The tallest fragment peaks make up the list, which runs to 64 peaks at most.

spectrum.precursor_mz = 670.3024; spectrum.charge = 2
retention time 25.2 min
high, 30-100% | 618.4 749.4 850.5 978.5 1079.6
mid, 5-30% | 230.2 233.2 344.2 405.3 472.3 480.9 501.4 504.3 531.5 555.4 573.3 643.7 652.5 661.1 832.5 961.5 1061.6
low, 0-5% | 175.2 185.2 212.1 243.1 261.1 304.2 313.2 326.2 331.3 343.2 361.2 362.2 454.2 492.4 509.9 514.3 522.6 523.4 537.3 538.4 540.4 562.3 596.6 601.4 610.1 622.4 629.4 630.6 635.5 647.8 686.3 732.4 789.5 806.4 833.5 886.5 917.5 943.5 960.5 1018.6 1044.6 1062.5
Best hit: EMTQTMNVTER
Assignment confidence: confident, 99%
Other contenders: -
Modifications: none
Precursor error: -0.4 ppm
Matched intensity: 75%
Order taken from the database: E1-M2
Matched peaks:
175.2 → y1
304.2 → y2
405.3 → y3
504.3 → y4
618.4 → y5
749.4 → y6
850.5 → y7
978.5 → y8
1079.6 → y9
261.1 → b2
362.2 → b3
601.4 → y5-NH3
732.4 → y6-NH3
832.5 → y7-H2O
960.5 → y8-H2O
961.5 → y8-NH3
480.9 → y8-H2O^2+
1061.6 → y9-H2O
531.5 → y9-H2O^2+
243.1 → b2-H2O
344.2 → b3-H2O
472.3 → b4-H2O
573.3 → b5-H2O
917.5 → b8-H2O
233.2 → a2
833.5 → y7-H2O isotope

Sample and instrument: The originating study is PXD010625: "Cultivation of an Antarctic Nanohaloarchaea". The sample: run type: fraction series; organism: Candidatus Nanohaloarchaeum antarcticus with Halorubrum lacusprofundi (enrichment co-culture); material: cells (whole cell protein extract); extract: SDS-PAGE gel slice, in-gel trypsin digest; fraction: gel slice 95-175 kDa. Digestion of the proteins employed trypsin. Analysis was carried out on Orbitrap Fusion Lumos. Fragment masses are of low resolution, good to about 0.5 m/z.